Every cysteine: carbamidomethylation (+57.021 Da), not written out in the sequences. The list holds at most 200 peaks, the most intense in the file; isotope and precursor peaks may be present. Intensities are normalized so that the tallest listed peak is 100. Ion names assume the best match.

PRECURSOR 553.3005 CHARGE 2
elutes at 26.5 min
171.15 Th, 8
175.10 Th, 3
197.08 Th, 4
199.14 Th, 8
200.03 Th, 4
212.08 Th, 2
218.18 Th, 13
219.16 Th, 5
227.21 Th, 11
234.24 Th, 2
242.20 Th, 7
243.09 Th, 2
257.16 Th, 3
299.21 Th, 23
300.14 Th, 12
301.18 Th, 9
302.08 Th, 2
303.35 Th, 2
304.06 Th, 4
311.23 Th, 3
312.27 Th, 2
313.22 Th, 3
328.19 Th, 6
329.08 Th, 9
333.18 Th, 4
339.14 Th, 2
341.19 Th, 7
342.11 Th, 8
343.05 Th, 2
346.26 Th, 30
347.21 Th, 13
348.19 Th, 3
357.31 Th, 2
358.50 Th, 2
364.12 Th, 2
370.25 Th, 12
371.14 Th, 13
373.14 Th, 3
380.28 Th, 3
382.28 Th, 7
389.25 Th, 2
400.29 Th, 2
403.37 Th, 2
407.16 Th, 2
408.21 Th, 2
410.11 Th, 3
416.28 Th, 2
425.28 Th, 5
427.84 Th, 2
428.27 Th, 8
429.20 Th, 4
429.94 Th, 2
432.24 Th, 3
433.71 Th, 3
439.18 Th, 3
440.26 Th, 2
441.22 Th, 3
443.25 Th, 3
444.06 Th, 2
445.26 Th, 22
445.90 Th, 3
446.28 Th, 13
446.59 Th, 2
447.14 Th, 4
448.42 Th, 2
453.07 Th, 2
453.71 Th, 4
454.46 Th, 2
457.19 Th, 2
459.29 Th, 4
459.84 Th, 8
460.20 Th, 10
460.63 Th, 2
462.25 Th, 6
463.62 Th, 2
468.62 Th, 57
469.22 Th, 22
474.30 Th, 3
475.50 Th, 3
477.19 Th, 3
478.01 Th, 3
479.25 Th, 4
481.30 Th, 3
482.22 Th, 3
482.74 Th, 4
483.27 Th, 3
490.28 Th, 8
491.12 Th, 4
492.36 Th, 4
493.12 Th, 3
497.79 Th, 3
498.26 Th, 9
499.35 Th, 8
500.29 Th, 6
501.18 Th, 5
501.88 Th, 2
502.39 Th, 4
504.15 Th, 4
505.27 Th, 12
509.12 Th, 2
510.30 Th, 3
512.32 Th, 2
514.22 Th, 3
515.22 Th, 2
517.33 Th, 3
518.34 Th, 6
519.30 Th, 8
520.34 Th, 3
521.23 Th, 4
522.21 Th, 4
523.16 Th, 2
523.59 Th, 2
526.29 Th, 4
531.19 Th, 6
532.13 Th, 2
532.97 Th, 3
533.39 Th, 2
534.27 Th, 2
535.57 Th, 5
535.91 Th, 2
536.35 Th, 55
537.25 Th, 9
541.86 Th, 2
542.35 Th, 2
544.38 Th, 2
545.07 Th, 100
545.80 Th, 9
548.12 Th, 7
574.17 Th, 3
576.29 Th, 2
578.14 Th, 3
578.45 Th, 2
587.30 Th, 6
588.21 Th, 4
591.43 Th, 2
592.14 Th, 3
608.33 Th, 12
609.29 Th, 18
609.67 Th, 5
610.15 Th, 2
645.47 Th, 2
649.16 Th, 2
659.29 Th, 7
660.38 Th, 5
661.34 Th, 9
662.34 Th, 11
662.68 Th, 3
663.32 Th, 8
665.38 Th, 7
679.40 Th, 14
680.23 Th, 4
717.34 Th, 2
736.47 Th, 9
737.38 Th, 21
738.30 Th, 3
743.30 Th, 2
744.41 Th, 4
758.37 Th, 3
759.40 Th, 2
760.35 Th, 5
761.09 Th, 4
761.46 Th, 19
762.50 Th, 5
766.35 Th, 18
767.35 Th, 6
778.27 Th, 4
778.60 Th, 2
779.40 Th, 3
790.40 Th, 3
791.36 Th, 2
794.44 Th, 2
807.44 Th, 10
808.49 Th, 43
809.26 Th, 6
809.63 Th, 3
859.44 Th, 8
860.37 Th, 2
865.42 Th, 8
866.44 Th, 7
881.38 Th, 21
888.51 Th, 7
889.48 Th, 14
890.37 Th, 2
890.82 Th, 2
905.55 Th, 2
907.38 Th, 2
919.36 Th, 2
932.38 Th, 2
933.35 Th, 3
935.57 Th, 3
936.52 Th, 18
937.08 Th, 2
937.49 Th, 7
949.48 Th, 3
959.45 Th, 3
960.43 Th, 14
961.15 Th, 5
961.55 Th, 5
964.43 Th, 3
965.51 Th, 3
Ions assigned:
171.15 → b2+
218.18 → y2+
299.21 → b3+
346.26 → y3+
370.25 → b4+
445.26 → y4+
468.62 → y8++
481.30 → b5-NH3+
498.26 → b5+
608.33 → y5+
661.34 → b6+
736.47 → y6+
807.44 → y7+
888.51 → b8+
935.57 → y8+
First choice: AVQAQYVQAK
Confidence: 99%
Chemical formula: C49H80N14O15; Theoretical neutral mass: 1104.5928 Da; Mass error: -5.7 ppm; Cleavages seen: 7 of 9; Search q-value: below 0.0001; Protein's organism: Prymnesium parvum; Measured neutral mass: 1104.586 Da; Order not shown by the fragments: A1-V2, A9-K10

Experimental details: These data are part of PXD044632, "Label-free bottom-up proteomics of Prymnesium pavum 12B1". Sample origin: Prymnesium parvum. Recorded for this sample: strain: 12B1; material: lyophilized cell pellet; extract: tryptic peptides (urea/SDS lysate). For digestion, trypsin was used. The instrument in this experiment was Orbitrap Fusion; ions were fragmented by CID. Fragment tolerance: 0.5 m/z.